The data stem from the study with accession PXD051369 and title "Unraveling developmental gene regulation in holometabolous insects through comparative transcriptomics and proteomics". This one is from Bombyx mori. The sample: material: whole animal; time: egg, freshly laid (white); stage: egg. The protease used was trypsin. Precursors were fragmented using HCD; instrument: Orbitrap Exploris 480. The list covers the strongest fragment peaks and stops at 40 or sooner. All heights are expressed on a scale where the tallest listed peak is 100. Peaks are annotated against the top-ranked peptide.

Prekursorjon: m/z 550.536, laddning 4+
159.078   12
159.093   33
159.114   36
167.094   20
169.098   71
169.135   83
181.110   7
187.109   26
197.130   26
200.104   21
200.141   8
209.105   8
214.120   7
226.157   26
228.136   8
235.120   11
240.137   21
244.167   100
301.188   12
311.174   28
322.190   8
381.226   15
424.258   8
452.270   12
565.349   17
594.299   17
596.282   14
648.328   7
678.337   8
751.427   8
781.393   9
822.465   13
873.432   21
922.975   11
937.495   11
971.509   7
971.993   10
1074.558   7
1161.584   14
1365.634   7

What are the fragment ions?
int SA (159.078), immonium W (159.093), a2 (159.114), b2-H2O (169.098), int PV-CO (169.135), int AH-CO (181.110), b2 (187.109), int PV (197.130), int NL-CO (200.141), int AH (209.105), int VN (214.120), y2-H2O (226.157), int NL (228.136), int HP (235.120), b3-H2O (240.137), y2 (244.167), int PVN (311.174), int LAH (322.190), y3 (381.226), int PVNL (424.258), y4 (452.270), y5 (565.349), y11++ (678.337), y6 (751.427), y7 (822.465), y14++ (873.432), y15++ (922.975), y8 (937.495), y9 (1074.558), y10 (1161.584)

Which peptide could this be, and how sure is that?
{"VSAPVNLYH[+57.0215]SHDAWLAHPK": 0.85, "anything else": 0.15}

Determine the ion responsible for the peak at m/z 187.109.
The peak at m/z 187.109 is the ion b2, which here means the first 2 residues (VS), charge 1+.

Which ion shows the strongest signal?
The signal at m/z 244.167 corresponds to y2, namely the last 2 residues (PK), charge 1+.

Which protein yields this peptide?
Egg-specific protein (693022, Q17219), residues 490 to 508.

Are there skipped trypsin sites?
No missed cleavages.